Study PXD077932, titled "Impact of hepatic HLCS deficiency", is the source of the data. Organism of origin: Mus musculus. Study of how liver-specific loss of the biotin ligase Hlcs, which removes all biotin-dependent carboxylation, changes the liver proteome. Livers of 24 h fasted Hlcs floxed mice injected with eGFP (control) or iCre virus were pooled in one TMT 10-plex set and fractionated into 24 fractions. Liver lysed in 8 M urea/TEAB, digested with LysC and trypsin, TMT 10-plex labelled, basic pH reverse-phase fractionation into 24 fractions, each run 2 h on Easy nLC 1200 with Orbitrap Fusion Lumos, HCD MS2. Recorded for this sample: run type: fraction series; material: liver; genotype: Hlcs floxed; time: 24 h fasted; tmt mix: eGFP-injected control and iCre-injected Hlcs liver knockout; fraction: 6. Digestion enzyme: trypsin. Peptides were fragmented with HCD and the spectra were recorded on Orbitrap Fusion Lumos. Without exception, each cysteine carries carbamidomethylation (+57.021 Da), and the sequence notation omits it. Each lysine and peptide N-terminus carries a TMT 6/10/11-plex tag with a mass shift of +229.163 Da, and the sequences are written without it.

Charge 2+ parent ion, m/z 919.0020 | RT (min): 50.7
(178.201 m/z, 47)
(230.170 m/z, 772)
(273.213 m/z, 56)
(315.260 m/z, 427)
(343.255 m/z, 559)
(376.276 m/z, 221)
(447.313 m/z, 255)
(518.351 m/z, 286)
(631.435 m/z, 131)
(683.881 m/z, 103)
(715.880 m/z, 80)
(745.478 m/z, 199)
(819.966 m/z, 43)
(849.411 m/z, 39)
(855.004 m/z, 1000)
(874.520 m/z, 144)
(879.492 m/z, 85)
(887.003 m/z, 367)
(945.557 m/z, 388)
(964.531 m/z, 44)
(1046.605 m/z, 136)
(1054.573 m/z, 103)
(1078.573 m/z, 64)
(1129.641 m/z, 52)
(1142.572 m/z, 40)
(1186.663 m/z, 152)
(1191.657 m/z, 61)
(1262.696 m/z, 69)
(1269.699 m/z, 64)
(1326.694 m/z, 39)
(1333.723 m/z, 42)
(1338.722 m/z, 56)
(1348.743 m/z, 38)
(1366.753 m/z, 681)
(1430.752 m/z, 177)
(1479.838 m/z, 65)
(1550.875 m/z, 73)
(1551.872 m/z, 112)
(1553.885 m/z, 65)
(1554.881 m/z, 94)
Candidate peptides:
#1 LPM[Oxidation]GM[Oxidation]TAENLAAK	99%
Calculated monoisotopic mass: 1835.9891 Da; Backbone bonds with an ion: 9 of 12; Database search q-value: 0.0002; Protein: 3-ketoacyl-CoA thiolase, mitochondrial (Acaa2, Q8BWT1); Location: 159-171; Observed mass: 1835.989 Da
What each peak is: 230.170 (cleaved tag) | 315.260 (a1) | 343.255 (b1) | 376.276 (y1) | 447.313 (y2) | 518.351 (y3) | 631.435 (y4) | 745.478 (y5) | 874.520 (y6) | 887.003 (precursor-CH4SO++) | 945.557 (y7) | 1046.605 (y8) | 1129.641 (y9-CH4SO) | 1142.572 (b9-CH4SO) | 1186.663 (y10-CH4SO) | 1326.694 (b11-CH4SO) | 1430.752 (y12-CH4SO)